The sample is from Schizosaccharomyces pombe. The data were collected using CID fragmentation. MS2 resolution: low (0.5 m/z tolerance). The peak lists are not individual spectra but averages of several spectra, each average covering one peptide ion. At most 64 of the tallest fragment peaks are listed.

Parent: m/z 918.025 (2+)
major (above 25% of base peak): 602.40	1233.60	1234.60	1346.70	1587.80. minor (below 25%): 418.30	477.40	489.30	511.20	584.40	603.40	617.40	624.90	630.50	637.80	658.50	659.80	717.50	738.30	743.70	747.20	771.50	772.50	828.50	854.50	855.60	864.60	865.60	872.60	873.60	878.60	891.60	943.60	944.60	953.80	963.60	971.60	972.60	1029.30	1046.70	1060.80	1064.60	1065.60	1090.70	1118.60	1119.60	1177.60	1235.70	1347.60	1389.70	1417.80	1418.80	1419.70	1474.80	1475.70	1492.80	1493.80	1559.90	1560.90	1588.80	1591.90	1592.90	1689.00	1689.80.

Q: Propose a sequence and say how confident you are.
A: SRVPAFLTVFDIAGLTK [almost certain]

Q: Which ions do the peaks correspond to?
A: y4 at 418.30; y5 at 489.30; b5 at 511.20; y6-H2O at 584.40; y6 at 602.40; y6 13C at 603.40; b11 2+ at 617.40; a6 at 630.50; b6 at 658.50; y7 at 717.50; b7 at 771.50; b7 13C at 772.50; b8-H2O at 854.50; y8 at 864.60; y8 13C at 865.60; b8 at 872.60; b8 13C at 873.60; a9 at 943.60; y9 at 963.60; b9 at 971.60; b9 13C at 972.60; y10-H2O at 1046.70; y10 at 1064.60; y10 13C at 1065.60; a10 at 1090.70; b10 at 1118.60; b10 13C at 1119.60; y11 at 1177.60; b11 at 1233.60; b11 13C at 1234.60; b12 at 1346.70; b12 13C at 1347.60; a13 at 1389.70; b13 at 1417.80; b13 13C at 1418.80; b14 at 1474.80; b14 13C at 1475.70; y14 at 1492.80; y14 13C at 1493.80; a15 at 1559.90; b15 at 1587.80; b15 13C at 1588.80; y15 at 1591.90; y15 13C at 1592.90; b16 at 1689.00; b16 13C at 1689.80

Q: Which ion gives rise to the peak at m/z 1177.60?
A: That's y11 at m/z 1177.60, in other words the last 11 residues (LTVFDIAGLTK), charge 1+.